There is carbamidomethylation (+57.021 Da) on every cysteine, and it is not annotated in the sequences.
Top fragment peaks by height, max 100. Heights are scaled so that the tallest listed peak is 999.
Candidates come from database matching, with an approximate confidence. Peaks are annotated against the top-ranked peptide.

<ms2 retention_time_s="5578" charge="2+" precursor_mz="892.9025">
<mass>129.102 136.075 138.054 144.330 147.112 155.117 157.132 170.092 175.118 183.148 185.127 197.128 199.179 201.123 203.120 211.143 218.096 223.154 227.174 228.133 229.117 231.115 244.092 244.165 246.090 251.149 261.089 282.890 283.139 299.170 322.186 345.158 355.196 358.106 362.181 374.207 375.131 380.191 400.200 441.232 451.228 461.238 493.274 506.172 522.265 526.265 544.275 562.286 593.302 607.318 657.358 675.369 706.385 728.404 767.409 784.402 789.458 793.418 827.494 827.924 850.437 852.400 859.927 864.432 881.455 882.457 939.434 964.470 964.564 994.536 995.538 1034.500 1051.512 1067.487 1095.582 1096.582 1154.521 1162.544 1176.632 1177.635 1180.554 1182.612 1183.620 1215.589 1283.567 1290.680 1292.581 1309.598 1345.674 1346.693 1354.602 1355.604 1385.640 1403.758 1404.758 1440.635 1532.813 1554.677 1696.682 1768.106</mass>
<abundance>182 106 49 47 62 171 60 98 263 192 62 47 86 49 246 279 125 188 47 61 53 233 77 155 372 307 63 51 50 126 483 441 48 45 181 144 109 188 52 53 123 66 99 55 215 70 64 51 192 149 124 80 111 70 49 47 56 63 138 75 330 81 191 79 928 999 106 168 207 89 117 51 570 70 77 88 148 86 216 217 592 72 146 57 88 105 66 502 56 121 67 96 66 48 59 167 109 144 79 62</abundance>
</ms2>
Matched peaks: 175.118: y(1) +R, 322.186: y(2) +F, 451.228: y(3) +E, 522.265: y(4) +A, 593.302: y(5) +A, 706.385: y(6) +L, 793.418: y(7) +S, 850.437: y(8) +G, 1051.512: y(10) +SN, 526.265: y(10)^2, 1180.554: y(11) +E, 1309.598: y(12) +E, 1440.635: y(13) +M, 1554.677: y(14) +N, 231.115: b(2) +VM, 345.158: b(3) +N, 1162.544: y(11)-H2O, 1292.581: y(12)-NH3, 203.120: a(2), 375.131: int. NME, 506.172: int. MNME
Putative IDs:
1. VMNMEESNGSLAAEFR, probability 99%
Calculated mass: 1783.7869 Da
Mass error: +2.0 ppm
Explained intensity: 34%
Bond coverage: 13 of 15
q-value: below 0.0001
From protein: Signal transducer and activator of transcription (STAT1, A0A671XHP9)
Residues: 384-399
Species: Sparus aurata
Neutral mass: 1783.790 Da
Order not fixed by the main ion series: V1-M2, S7-N8

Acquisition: The sample was obtained from Sparus aurata. Recorded for this sample: material: skin mucus; treatment: hypoxia. Digestion: trypsin. MS/MS acquired on Q Exactive.